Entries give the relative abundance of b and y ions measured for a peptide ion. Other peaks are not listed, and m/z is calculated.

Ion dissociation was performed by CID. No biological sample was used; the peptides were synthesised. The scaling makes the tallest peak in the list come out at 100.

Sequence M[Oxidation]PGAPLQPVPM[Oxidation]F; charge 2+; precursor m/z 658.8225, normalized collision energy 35
245.095,7 b2
313.122,2 y2
373.154,1 b4
410.174,80 y3
583.291,4 b6
606.296,16 y5
711.349,19 b7
734.354,3 y6
907.471,100 b9
944.491,3 y8
1151.559,1 b11

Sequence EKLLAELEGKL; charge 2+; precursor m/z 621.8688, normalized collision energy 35
258.145,17 b2
260.197,5 y2
317.218,32 y3
344.697,2 y6++
371.229,31 b3
399.242,3 b7++
436.758,2 y8++
446.261,18 y4
463.763,43 b8++
484.313,34 b4
492.274,7 b9++
493.300,3 y9++
555.350,28 b5
556.322,60 b10++
557.348,40 y10++
559.345,39 y5
684.393,27 b6
688.388,39 y6
759.425,100 y7
797.477,26 b7
872.509,80 y8
926.519,70 b8
983.541,40 b9
985.593,92 y9
1111.636,8 b10
1113.688,1 y10

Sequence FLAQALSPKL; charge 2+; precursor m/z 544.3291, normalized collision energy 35
260.197,9 y2
261.160,32 b2
332.197,12 b3
357.250,42 y3
414.253,6 y8++
444.282,98 y4
460.255,9 b4
470.795,3 y9++
478.782,3 b9++
531.293,13 b5
557.366,18 y5
628.403,24 y6
644.377,60 b6
731.409,21 b7
756.461,21 y7
827.499,100 y8
828.461,31 b8
940.583,3 y9
956.556,3 b9

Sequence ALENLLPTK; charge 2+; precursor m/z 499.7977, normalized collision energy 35
147.113,1 y1
185.128,14 b2
248.160,2 y2
314.171,5 b3
345.213,100 y3
407.737,12 y7++
428.214,4 b4
458.297,57 y4
464.279,5 y8++
541.298,33 b5
571.381,7 y5
654.382,51 b6
685.424,23 y6
751.435,1 b7
814.467,51 y7
852.483,4 b8

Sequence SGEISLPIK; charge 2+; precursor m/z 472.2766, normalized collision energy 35
145.061,7 b2
147.113,3 y1
260.197,3 y2
274.103,49 b3
357.250,45 y3
387.187,41 b4
400.250,14 y7++
428.761,4 y8++
557.366,100 y5
587.304,14 b6
670.450,69 y6
797.440,10 b8
799.492,11 y7
856.514,2 y8

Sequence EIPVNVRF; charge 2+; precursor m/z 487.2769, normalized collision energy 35
166.086,2 y1
243.134,10 b2
322.187,6 y2
340.187,1 b3
366.214,100 y6++
404.737,4 b7++
421.256,5 y3
535.299,5 y4
634.367,5 y5
731.420,32 y6
808.468,3 b7

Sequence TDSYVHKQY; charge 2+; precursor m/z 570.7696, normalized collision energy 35
217.082,13 b2
304.114,4 b3
310.140,5 y2
416.203,3 b7++
419.216,4 y6++
438.235,21 y3
462.732,100 y7++
467.177,5 b4
480.233,52 b8++
520.246,14 y8++
575.294,4 y4
674.362,21 y5
703.305,19 b6
831.400,26 b7
837.425,5 y6
924.457,13 y7
959.458,3 b8

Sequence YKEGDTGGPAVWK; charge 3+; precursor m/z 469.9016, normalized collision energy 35
147.113,4 y1
292.166,11 b2
297.132,4 b5++
300.679,100 y5++
329.190,32 y6++
333.192,33 y2
347.656,13 b6++
357.700,20 y7++
376.167,11 b7++
404.677,21 b8++
408.224,16 y8++
421.208,2 b3
432.261,17 y3
453.204,3 b9++
478.230,2 b4
488.722,4 b10++
503.298,16 y4
538.256,10 b11++
558.770,10 y11++
593.257,10 b5
600.350,55 y5
622.817,14 y12++
631.296,8 b12++
657.372,27 y6
694.304,11 b6
714.393,24 y7
751.326,11 b7
808.347,18 b8
815.441,2 y8

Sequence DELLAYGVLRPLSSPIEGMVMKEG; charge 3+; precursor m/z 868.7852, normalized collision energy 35
333.177,4 y3
347.667,5 y6++
358.161,16 b3
464.217,7 y4
471.245,12 b4
497.241,5 y9++
542.282,21 b5
545.767,9 y10++
563.286,7 y5
565.814,48 b10++
589.283,14 y11++
614.340,9 b11++
632.799,7 y12++
670.882,9 b12++
689.341,12 y13++
694.326,21 y6
705.345,32 b6
714.398,16 b13++
737.868,100 y14++
751.348,20 y7
757.914,20 b14++
762.367,16 b7
806.441,16 b15++
815.918,66 y15++
861.435,4 b8
872.460,4 y16++
880.390,11 y8
921.994,12 y17++
927.504,12 b17++
950.505,55 y18++
956.015,11 b18++
974.519,32 b9
993.474,9 y9
1021.535,14 b19++
1032.037,91 y19++
1067.555,93 y20++
1071.069,27 b20++
1090.527,11 y10
1124.097,25 y21++
1130.620,70 b10
1136.589,25 b21++
1177.559,11 y11
1180.639,23 y22++
1200.637,45 b22++
1227.673,2 b11
1264.591,9 y12
1265.158,5 b23++
1340.757,5 b12
1377.675,5 y13
1474.728,41 y14
1514.821,5 b14

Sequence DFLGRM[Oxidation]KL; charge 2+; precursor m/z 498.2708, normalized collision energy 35
260.197,3 y2
263.103,38 b2
310.681,5 y5++
367.223,36 y6++
376.187,7 b3
407.232,3 y3
433.208,25 b4
440.757,100 y7++
563.333,3 y4
589.309,5 b5
620.355,57 y5
733.439,29 y6
736.345,7 b6
864.440,8 b7

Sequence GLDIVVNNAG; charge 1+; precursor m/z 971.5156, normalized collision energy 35
399.224,8 b4
474.231,12 y5
498.292,17 b5
573.299,10 y6
597.361,27 b6
686.383,3 y7
711.404,15 b7
801.410,5 y8
825.446,27 b8
896.484,100 b9
914.494,4 y9

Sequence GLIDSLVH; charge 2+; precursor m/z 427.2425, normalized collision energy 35
156.077,3 y1
171.113,29 b2
255.145,5 y2
284.197,25 b3
285.648,4 y5++
342.190,62 y6++
368.229,10 y3
399.224,18 b4
455.261,16 y4
486.256,4 b5
570.288,87 y5
599.340,4 b6
683.372,100 y6
698.408,2 b7